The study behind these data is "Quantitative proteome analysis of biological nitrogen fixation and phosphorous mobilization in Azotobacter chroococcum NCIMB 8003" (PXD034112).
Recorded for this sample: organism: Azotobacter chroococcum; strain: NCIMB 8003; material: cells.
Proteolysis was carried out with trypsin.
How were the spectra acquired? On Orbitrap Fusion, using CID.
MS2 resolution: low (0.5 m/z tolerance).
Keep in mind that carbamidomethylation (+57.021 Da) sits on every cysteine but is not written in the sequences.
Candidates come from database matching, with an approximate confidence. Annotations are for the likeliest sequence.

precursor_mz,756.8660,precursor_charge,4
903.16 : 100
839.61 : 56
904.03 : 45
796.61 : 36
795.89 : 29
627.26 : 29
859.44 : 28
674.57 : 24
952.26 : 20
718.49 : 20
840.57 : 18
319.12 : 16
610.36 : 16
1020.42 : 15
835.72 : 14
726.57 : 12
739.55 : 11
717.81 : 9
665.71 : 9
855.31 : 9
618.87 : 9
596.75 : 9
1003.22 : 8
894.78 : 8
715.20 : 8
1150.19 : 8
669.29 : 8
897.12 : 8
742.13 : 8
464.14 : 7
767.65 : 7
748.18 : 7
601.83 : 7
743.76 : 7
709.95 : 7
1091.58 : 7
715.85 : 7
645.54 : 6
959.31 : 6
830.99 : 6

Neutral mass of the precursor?
In daltons, 3023.435, from (m/z − 1.00728) × 4.

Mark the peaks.
  319.12 b3
  464.14 y4
  610.36 b11²⁺
  627.26 y5
  645.54 y17³⁺
  669.29 y18³⁺
  674.57 b12²⁺
  717.81 b13²⁺
  767.65 y13²⁺
  795.89 y14²⁺
  835.72 y22³⁺
  839.61 y15²⁺
  855.31 y7
  859.44 y23³⁺
  903.16 y16²⁺ or y24³⁺
  1003.22 y18²⁺
  1020.42 b9
  1091.58 b10
  1150.19 b21²⁺

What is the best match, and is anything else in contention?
{"NGFMAAHYQAQQSGQRPPSIEVYDSSR": "99%"}

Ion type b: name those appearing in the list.
b3, b9, b10, b11, b12, b13 and b21.

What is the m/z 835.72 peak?
At m/z 835.72 the ion is y22³⁺, which denotes the last 22 residues (AHYQAQQSGQRPPSIEVYDSSR), charge 3+.

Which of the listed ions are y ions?
y4, y5, y7, y13, y14, y15, y17, y18, y22 and y23.